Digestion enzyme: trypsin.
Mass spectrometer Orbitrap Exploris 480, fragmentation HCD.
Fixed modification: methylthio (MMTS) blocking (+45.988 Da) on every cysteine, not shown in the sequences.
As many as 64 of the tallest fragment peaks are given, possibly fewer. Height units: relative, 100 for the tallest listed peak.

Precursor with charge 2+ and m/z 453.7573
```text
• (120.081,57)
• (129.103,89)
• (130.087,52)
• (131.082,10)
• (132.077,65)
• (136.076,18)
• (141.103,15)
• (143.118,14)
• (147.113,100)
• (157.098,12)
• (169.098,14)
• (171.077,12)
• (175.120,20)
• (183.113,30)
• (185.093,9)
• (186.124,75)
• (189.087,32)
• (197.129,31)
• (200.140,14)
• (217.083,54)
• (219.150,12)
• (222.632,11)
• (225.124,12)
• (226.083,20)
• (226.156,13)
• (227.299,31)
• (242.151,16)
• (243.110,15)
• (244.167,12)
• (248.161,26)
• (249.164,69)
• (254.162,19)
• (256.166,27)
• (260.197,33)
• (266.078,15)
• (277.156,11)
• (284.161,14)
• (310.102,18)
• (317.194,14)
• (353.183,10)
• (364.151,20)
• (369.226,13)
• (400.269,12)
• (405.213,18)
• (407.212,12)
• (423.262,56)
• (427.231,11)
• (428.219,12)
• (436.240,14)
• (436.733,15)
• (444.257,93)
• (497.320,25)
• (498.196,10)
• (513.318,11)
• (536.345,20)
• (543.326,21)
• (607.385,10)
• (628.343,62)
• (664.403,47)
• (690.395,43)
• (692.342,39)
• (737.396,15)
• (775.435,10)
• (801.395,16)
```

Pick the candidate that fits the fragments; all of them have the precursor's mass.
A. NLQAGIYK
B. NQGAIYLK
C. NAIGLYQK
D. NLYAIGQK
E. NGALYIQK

B (NQGAIYLK). Matched b and y ions: 3 for A, 7 for B, 1 for C, 1 for D and 3 for E.

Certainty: almost certain
Peak labels: y1-H2O = 129.103, y1-NH3 = 130.087, Y immonium = 136.076, y1 = 147.113, b2-NH3 = 226.083, internal GAI = 242.151, b2 = 243.110, y2 = 260.197, internal GAIY = 405.213, y3 = 423.262, y4 = 536.345, y5 = 607.385, y6 = 664.403, y7-NH3 = 775.435